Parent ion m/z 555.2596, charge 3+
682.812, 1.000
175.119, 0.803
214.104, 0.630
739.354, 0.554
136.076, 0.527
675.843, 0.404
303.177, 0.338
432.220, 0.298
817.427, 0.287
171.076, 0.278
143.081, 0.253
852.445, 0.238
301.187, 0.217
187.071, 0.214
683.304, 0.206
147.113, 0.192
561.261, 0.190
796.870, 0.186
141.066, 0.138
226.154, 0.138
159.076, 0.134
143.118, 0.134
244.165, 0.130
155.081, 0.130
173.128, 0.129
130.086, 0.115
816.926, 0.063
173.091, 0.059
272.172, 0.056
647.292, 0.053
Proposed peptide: ADLAEREGNFEEAGR - 0.99
Mods: none | Bonds covered: 8 of 14 | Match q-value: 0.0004 | Precursor neutral mass: 1662.757 Da | Order not shown by the fragments: E5-F10, A13-G14
Labelled peaks: a2 (159.08); y1 (175.12); b2 (187.07); y3 (303.18); y4 (432.22); y5 (561.26); y11++ (647.29); y12++ (682.81); y13++ (739.35); y14++ (796.87)

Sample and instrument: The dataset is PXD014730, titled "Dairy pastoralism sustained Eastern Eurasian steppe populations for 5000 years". The sample: organism: Homo sapiens (ancient); material: dental calculus; extract: demineralized, SP3 protein extraction. Digestion protease: trypsin. MS instrument: Q Exactive.